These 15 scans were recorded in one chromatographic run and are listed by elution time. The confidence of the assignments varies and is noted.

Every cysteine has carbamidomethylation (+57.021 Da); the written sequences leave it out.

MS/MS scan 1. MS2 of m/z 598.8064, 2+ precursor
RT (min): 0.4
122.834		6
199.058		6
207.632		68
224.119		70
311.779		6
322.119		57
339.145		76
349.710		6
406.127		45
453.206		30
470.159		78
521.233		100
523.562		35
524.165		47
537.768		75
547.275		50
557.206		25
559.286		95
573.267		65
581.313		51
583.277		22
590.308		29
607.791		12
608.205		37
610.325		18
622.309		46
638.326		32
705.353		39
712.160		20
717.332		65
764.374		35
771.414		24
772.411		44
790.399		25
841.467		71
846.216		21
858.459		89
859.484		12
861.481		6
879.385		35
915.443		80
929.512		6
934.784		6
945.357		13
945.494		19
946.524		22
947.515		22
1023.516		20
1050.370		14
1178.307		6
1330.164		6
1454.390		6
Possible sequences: no reliable match
Neutral mass: 1195.598 Da

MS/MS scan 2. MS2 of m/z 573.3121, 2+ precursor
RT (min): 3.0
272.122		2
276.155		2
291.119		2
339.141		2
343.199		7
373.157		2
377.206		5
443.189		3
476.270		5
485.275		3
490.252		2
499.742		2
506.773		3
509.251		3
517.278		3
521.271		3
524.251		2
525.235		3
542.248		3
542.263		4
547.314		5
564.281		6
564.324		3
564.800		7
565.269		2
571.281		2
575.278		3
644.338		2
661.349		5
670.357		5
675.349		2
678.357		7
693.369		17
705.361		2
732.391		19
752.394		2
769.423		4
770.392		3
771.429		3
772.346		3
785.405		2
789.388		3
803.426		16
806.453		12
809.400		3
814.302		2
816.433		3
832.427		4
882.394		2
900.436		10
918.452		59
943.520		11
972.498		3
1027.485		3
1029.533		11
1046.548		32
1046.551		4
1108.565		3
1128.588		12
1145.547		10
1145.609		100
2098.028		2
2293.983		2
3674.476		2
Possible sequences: {"TQIAQLNTEK": "55%"}
Neutral mass: 1144.610 Da
Explained peaks:
* 276.16 = y2+
* 343.20 = b3+
* 377.21 = y3+
* 564.80 = precursor-NH3++
* 732.39 = y6+
* 752.39 = b7-NH3+
* 769.42 = b7+
* 803.43 = y7+

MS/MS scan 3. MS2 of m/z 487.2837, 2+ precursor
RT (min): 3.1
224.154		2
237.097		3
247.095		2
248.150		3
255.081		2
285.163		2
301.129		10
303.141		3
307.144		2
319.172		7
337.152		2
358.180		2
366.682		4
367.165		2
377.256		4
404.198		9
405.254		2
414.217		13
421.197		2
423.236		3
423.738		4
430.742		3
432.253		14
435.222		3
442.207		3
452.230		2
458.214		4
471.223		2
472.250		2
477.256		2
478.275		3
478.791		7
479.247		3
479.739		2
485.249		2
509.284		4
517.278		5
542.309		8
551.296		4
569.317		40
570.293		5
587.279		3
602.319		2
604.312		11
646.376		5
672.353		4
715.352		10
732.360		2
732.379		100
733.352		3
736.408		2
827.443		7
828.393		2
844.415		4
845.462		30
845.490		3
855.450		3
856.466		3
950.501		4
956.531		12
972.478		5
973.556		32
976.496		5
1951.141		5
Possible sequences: {"KIYHLGSR": "85%"}
Share of listed intensity explained: 61%
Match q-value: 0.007
Neutral mass: 972.553 Da
Explained peaks:
* 285.16 = y5++
* 301.13 = int(YH)
* 319.17 = y3+
* 358.18 = y6-NH3++
* 377.26 = a3+
* 405.25 = b3+
* 414.22 = int(IYH)
* 423.24 = y7++
* 432.25 = y4+
* 478.28 = precursor-H2O++
* 542.31 = b4+
* 569.32 = y5+
* 715.35 = y6-NH3+
* 732.38 = y6+
* 845.46 = y7+
* 973.56 = precursor+

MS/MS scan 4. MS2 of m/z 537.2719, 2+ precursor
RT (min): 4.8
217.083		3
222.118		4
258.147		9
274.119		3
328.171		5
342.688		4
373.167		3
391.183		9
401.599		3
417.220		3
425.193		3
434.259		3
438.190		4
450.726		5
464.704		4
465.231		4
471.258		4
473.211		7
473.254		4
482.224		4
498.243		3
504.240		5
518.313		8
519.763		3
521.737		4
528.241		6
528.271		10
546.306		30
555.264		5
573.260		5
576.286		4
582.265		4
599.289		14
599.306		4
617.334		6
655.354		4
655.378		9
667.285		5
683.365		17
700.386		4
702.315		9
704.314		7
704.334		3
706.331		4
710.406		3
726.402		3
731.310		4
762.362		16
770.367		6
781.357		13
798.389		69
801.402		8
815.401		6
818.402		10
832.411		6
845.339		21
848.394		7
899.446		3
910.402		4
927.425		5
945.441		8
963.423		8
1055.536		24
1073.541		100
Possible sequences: {"FRIEHDEK": "75%"}
Neutral mass: 1072.529 Da
Explained peaks:
* 258.15 = y2-H2O+
* 391.18 = y3+
* 528.24 = y4+
* 528.27 = precursor-H2O++
* 546.31 = b4+
* 683.37 = b5+
* 770.37 = y6+
* 781.36 = b6-NH3+
* 798.39 = b6+
* 910.40 = b7-NH3+
* 927.43 = b7+
* 1073.54 = precursor+

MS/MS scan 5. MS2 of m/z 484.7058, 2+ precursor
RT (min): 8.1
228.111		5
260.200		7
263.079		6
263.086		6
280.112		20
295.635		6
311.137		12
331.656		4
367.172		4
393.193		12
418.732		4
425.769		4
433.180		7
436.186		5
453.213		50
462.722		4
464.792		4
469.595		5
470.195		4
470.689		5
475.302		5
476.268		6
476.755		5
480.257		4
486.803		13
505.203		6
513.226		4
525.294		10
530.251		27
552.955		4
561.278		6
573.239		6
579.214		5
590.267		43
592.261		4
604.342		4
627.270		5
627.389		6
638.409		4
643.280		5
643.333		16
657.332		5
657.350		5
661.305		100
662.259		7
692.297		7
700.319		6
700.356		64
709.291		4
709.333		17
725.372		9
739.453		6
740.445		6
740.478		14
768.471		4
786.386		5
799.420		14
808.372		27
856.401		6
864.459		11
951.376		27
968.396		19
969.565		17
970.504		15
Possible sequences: {"CFAHYDR": "75%"}
Neutral mass: 967.397 Da
Explained peaks:
* 280.11 = a2+
* 295.64 = y4++
* 436.19 = y3-NH3+
* 453.21 = y3+
* 573.24 = y4-NH3+
* 590.27 = y4+
* 661.31 = y5+
* 808.37 = y6+
* 968.40 = precursor+

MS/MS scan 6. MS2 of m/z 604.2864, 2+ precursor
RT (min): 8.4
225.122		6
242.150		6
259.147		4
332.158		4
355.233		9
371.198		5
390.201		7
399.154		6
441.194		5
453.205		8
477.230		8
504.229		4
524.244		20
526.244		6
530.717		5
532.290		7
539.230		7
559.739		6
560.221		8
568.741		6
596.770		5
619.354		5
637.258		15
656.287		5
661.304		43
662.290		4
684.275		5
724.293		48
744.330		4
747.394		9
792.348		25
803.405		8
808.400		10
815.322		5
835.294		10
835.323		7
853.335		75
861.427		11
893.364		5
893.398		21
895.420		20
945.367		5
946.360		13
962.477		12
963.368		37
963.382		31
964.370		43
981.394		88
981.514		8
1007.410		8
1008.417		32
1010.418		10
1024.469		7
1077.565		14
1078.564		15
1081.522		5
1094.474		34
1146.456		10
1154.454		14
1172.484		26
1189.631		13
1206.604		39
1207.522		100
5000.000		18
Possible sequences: {"ILQESCSNEK": "99%"}
Share of listed intensity explained: 35%
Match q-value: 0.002
Neutral mass: 1206.558 Da
Explained peaks:
* 355.23 = b3+
* 390.20 = y3+
* 477.23 = y4+
* 539.23 = y9-NH3++
* 637.26 = y5+
* 724.29 = y6+
* 835.32 = y7-H2O+
* 853.34 = y7+
* 963.38 = y8-H2O+
* 964.37 = y8-NH3+
* 981.39 = y8+
* 1094.47 = y9+

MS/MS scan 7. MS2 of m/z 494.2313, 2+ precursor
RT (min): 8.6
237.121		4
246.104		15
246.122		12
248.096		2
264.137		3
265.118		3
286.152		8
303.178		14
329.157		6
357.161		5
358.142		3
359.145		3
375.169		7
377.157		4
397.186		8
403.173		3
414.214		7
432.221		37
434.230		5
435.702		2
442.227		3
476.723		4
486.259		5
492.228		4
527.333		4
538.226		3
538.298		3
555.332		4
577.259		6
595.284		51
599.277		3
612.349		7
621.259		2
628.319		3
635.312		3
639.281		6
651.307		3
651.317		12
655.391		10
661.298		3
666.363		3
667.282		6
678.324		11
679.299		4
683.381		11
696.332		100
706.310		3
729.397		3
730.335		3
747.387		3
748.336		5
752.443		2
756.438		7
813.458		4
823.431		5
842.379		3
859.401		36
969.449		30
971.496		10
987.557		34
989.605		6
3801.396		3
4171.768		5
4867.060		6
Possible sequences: {"QYTYEQR": "95%"}
Share of listed intensity explained: 48%
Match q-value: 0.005
Neutral mass: 986.448 Da
Explained peaks:
* 264.14 = a2+
* 265.12 = int(YT)
* 286.15 = y2-NH3+
* 303.18 = y2+
* 375.17 = b3-H2O+
* 414.21 = y3-H2O+
* 432.22 = y3+
* 538.23 = b4-H2O+
* 595.28 = y4+
* 678.32 = y5-H2O+
* 679.30 = y5-NH3+
* 696.33 = y5+
* 859.40 = y6+

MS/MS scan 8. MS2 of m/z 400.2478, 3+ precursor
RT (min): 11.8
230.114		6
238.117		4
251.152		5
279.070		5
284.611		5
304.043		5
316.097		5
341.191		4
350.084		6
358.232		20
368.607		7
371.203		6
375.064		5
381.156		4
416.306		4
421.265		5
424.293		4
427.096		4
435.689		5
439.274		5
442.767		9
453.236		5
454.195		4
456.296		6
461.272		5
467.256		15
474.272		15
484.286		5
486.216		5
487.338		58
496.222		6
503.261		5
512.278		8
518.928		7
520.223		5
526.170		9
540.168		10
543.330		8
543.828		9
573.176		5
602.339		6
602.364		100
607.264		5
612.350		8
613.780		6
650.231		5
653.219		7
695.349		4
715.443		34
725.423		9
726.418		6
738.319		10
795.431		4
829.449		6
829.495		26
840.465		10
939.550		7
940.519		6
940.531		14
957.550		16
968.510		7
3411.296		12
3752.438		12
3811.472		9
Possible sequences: {"LKQNIDALRK": "65%", "LKQNLDALRK": "35%"}
I/L variants: identical fragment masses.
Neutral mass: 1197.722 Da
Explained peaks for the leading candidate:
* 358.23 = y6++
* 371.20 = int(KQN)
* 416.31 = y3+
* 456.30 = a4+
* 467.26 = b4-NH3+
* 484.29 = b4+
* 487.34 = y4+
* 543.33 = y9++
* 543.83 = y9++ 13C
* 602.36 = y5+
* 715.44 = y6+
* 829.50 = y7+
* 939.55 = y8-H2O+
* 940.52 = y8-NH3+
* 957.55 = y8+

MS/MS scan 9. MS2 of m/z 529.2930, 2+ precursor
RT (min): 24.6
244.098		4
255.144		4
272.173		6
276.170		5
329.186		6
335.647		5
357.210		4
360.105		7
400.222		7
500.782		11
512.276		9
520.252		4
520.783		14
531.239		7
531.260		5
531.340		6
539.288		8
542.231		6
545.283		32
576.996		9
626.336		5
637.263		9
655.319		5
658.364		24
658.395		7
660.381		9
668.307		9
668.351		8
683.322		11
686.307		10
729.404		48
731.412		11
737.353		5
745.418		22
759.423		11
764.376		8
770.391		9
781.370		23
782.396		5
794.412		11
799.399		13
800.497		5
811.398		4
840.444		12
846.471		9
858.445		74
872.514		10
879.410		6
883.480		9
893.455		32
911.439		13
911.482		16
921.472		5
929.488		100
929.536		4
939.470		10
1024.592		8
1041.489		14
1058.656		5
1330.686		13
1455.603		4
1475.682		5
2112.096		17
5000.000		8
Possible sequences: {"KAEALSWPR": "99%"}
Share of listed intensity explained: 44%
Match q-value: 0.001
Neutral mass: 1056.571 Da
Explained peaks:
* 255.14 = y2-NH3+
* 272.17 = y2+
* 329.19 = b3+
* 400.22 = b4+
* 520.78 = precursor-NH3++
* 545.28 = y4+
* 658.36 = y5+
* 729.40 = y6+
* 840.44 = y7-H2O+
* 858.45 = y7+
* 883.48 = b8+
* 911.48 = y8-H2O+
* 929.49 = y8+

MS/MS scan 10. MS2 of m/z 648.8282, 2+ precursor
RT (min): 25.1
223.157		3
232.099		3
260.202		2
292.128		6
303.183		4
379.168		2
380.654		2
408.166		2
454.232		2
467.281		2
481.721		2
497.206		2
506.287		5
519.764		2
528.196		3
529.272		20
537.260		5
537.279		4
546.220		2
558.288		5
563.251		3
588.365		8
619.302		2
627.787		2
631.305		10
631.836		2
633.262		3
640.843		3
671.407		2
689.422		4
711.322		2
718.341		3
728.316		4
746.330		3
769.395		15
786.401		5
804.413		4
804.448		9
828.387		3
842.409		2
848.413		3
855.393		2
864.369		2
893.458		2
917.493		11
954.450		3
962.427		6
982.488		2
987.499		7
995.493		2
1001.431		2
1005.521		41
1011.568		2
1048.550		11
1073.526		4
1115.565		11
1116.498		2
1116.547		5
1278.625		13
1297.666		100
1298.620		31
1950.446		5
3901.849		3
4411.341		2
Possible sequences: {"YQSNDTQSLIK": "95%"}
Share of listed intensity explained: 24%
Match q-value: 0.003
Neutral mass: 1295.642 Da
Explained peaks:
* 260.20 = y2+
* 292.13 = b2+
* 379.17 = b3+
* 558.29 = y10-H2O++
* 588.37 = y5+
* 671.41 = y6-H2O+
* 689.42 = y6+
* 804.45 = y7+
* 987.50 = y9-H2O+
* 1005.52 = y9+
* 1115.57 = y10-H2O+
* 1116.55 = y10-NH3+

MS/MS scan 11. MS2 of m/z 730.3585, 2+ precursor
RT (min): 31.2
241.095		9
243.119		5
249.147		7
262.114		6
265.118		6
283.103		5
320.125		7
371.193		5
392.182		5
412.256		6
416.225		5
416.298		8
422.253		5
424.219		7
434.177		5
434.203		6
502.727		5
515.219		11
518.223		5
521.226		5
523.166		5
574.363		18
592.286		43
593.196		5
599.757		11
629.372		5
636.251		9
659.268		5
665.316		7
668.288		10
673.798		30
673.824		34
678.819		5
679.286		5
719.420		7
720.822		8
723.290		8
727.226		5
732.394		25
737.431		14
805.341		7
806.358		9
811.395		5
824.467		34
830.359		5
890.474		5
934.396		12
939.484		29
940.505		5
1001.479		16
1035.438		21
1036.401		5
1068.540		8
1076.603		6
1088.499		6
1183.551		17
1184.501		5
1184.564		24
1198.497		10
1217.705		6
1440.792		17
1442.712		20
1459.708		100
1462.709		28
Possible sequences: {"LYDDDTYSALRK": "85%"}
Share of listed intensity explained: 37%
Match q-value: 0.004
Neutral mass: 1458.702 Da
Explained peaks:
* 392.18 = b3+
* 416.30 = y3+
* 574.36 = y5+
* 592.29 = y10++
* 673.82 = y11++
* 719.42 = y6-H2O+
* 723.29 = b6+
* 737.43 = y6+
* 1068.54 = y9+
* 1183.55 = y10+
* 1184.56 = y10+ 13C
* 1459.71 = precursor+

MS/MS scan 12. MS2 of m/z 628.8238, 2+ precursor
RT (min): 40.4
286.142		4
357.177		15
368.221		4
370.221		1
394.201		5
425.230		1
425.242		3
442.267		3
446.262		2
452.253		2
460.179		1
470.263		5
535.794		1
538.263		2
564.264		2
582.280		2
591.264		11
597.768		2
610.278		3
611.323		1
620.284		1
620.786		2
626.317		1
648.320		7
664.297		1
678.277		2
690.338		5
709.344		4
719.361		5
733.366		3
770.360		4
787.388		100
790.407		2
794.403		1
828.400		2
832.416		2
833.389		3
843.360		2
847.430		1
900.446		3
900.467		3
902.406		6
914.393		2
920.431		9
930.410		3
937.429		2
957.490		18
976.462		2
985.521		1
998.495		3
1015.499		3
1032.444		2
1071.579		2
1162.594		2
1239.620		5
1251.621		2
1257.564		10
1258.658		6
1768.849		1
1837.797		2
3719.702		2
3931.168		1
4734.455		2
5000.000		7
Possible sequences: {"ADIGLPVCQQR": "98%"}
Share of listed intensity explained: 56%
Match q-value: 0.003
Neutral mass: 1255.633 Da
Explained peaks:
* 286.14 = int(DIG)
* 357.18 = b4+
* 394.20 = y6++
* 442.27 = a5+
* 452.25 = b5-H2O+
* 470.26 = b5+
* 535.79 = y9++
* 591.26 = y4+
* 690.34 = y5+
* 770.36 = y6-NH3+
* 787.39 = y6+
* 900.47 = y7+
* 937.43 = b9-NH3+
* 957.49 = y8+

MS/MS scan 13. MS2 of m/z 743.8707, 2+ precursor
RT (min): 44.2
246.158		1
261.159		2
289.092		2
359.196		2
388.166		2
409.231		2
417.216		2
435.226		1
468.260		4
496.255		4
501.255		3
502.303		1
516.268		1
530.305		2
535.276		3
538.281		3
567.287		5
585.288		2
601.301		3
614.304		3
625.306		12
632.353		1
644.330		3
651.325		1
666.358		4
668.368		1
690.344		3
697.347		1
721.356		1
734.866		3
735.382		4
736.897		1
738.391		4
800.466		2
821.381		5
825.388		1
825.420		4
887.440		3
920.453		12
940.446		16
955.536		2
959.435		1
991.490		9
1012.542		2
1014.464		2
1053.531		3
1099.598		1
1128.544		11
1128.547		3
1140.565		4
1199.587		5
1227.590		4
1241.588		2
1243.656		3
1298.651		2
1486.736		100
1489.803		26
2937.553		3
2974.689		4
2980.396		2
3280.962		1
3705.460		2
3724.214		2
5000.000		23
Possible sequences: {"TSVAHAVMSELDAR": "98%"}
Share of listed intensity explained: 47%
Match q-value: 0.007
Neutral mass: 1485.727 Da
Explained peaks:
* 246.16 = y2+
* 359.20 = b4+
* 468.26 = a5+
* 496.26 = b5+
* 567.29 = b6+
* 666.36 = b7+
* 690.34 = y6+
* 734.87 = precursor-H2O++
* 821.38 = y7+
* 920.45 = y8+
* 991.49 = y9+
* 1128.55 = y10+
* 1199.59 = y11+
* 1241.59 = b12+
* 1298.65 = y12+
* 1486.74 = precursor+

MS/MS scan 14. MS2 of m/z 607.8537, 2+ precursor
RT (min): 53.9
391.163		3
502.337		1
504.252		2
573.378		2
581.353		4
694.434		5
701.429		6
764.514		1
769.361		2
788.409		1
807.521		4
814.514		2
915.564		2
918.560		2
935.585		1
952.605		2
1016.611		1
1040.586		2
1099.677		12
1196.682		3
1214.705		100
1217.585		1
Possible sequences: {"DFQILRPLGR": "98%"}
Share of listed intensity explained: 85%
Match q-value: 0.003
Neutral mass: 1213.693 Da
Explained peaks:
* 391.16 = b3+
* 504.25 = b4+
* 581.35 = y5-NH3+
* 694.43 = y6-NH3+
* 807.52 = y7-NH3+
* 935.59 = y8-NH3+
* 952.61 = y8+
* 1040.59 = b9+
* 1099.68 = y9+
* 1214.71 = precursor+

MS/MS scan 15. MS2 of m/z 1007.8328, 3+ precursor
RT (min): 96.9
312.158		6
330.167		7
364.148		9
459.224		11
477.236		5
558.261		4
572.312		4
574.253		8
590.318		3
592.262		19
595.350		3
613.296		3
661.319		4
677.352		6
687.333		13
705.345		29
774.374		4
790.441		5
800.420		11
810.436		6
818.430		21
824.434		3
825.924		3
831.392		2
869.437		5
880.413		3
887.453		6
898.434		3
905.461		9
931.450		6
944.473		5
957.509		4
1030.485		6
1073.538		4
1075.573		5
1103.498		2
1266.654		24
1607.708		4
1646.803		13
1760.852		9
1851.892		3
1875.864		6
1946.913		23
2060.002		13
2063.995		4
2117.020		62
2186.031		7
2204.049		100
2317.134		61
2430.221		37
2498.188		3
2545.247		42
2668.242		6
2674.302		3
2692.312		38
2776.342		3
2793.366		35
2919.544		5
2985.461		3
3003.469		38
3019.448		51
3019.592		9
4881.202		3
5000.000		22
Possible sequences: {"TDEVFLVTNDQEKAVAASTFGDSSM(ox)KSK": "65%"}
Neutral mass: 3020.477 Da
Explained peaks:
* 574.25 = b5-H2O+
* 592.26 = b5+
* 677.35 = a6+
* 687.33 = b6-H2O+
* 705.35 = b6+
* 880.41 = y17++
* 887.45 = b8-H2O+
* 905.46 = b8+
* 944.47 = y18++
* 1103.50 = y10+
* 1760.85 = b16+
* 2117.02 = y20+
* 2317.13 = y22+
* 2430.22 = y23+

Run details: The origin of the sample is Adineta vaga. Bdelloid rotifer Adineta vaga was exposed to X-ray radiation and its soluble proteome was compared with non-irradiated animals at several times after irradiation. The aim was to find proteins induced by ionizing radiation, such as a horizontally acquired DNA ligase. Sample details: material: whole animal soluble protein extract. Enzymatic digestion was performed using trypsin. Mass spectrometer used: timsTOF Pro.